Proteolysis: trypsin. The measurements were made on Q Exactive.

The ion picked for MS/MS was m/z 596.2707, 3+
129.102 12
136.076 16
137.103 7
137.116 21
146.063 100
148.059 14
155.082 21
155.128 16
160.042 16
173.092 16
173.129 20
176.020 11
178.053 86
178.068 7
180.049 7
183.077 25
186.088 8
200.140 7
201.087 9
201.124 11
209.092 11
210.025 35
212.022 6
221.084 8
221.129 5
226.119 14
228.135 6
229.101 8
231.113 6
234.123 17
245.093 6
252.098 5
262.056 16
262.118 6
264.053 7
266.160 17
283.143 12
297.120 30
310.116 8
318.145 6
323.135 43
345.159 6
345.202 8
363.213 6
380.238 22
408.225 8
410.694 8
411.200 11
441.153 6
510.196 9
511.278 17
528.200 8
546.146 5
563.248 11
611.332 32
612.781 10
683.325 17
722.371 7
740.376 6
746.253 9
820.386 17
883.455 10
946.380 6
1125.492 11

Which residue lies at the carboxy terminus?
The residue is lysine (K).

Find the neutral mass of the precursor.
1785.790 Da, calculated as (m/z − 1.00728) × 3.

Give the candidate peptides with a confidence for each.
1. EANFTVSSMHGDMPQK[Label:13C(6)15N(2)] (99%)

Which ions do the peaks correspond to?
155.128 is y1; 380.238 is y3; 511.278 is y4; 683.325 is y6; 820.386 is y7; 410.694 is y7 2+; 1125.492 is y10; 612.781 is y11 2+; 201.087 is b2; 563.248 is b5; 137.116 is y1-H2O; 266.160 is y2-NH3; 363.213 is y3-NH3; 183.077 is b2-H2O; 297.120 is b3-H2O; 173.092 is a2; 310.116 is internal HGD; 441.153 is internal MHGD

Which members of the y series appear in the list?
y1, y3, y4, y6, y7, y10 and y11.